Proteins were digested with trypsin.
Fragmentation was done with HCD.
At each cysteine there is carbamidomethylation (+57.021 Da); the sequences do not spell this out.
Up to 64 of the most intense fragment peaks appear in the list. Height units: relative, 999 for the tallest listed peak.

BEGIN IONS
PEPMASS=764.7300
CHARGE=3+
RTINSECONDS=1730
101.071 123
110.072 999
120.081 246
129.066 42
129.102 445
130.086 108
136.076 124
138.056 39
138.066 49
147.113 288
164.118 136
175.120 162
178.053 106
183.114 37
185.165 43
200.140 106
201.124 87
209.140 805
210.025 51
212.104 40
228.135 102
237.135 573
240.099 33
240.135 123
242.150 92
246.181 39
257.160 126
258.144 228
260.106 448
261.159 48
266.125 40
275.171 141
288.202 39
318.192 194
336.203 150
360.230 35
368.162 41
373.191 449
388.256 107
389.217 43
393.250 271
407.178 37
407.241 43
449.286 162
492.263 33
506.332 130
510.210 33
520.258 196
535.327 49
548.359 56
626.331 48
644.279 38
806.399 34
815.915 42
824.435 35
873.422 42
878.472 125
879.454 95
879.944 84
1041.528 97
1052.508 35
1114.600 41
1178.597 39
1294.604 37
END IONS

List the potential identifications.
1. HVVLVHQSVDHYSQQFLQK (very likely, 90%)

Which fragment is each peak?
110.072 is Imm-H, 209.140 is a2+, 237.135 is b2+, 129.102 is y1-H2O+, 147.113 is y1+, 120.081 is Imm-F, 258.144 is y2-NH3+, 318.192 is b3-H2O+, 449.286 is b4+, 336.203 is b3+, 275.171 is y2+, 257.160 is y2-H2O+, 878.472 is y7+, 136.076 is Imm-Y, 101.071 is Imm-Q, 130.086 is y1-NH3+, 388.256 is y3+, 1041.528 is y8+, 242.150 is int(LQ), 548.359 is b5+, 535.327 is y4+, 626.331 is b11++, 261.159 is int(FL), 389.217 is int(QFL), 407.241 is b7++, 1114.600 is b10+, 266.125 is int(HQ), 1178.597 is y9+, 806.399 is b14-H2O++

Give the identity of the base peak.
For m/z 110.072, the assignment is Imm-H: the immonium ion of histidine.

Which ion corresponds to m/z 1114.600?
m/z 1114.600 is b10+: the first 10 residues (HVVLVHQSVD), charge 1+.

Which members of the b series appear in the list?
b2, b3, b4, b5, b7, b10 and b11.

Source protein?
Dynein axonemal heavy chain 10 (DNAH10, Q8IVF4), residues 2992 to 3010.